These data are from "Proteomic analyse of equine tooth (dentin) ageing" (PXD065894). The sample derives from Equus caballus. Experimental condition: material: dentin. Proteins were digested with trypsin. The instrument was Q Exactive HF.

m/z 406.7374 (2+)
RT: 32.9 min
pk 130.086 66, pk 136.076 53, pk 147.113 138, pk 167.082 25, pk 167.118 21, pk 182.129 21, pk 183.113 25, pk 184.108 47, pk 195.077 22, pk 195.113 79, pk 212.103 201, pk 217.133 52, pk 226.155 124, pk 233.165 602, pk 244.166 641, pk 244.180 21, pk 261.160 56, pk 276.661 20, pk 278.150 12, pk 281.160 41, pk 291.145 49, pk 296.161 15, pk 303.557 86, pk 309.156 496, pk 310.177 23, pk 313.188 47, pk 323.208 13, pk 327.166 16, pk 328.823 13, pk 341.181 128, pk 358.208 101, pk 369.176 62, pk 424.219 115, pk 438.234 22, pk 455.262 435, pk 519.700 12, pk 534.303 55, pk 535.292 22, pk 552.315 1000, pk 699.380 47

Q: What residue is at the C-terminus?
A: The residue is lysine (K).

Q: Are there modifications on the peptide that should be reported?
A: No reportable modification.

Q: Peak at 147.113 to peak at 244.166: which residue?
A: The distance between the peaks is 97.053, which fits the residue mass of proline (P), 97.053.

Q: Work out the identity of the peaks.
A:
147.113: y1
244.166: y2
552.315: y5
276.661: y5^2
699.380: y6
261.160: b2
358.208: b3
455.262: b4
130.086: y1-17
226.155: y2-18
341.181: y3-17
438.234: y4-17
535.292: y5-17
233.165: a2
167.118: int(PP-28)
184.108: int(PN-28)
195.113: int(PP)
212.103: int(PN)
309.156: int(PPN)

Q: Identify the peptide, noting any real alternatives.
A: IFPPNPK
How sure: 0.99

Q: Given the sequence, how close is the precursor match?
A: By calculation the m/z is 406.7369, which means an error of +1.3 ppm.

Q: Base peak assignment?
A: m/z 552.315 is identified as y5, representing the last 5 residues (PPNPK), charge 1+.

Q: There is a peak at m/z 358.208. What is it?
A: What appears at m/z 358.208 is b3, namely the first 3 residues (IFP), charge 1+.

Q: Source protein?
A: Immunoglobulin gamma 1 heavy chain constant region (IGHC1, Q95M34), residues 130 to 136 (other genes whose proteins hold it: 1).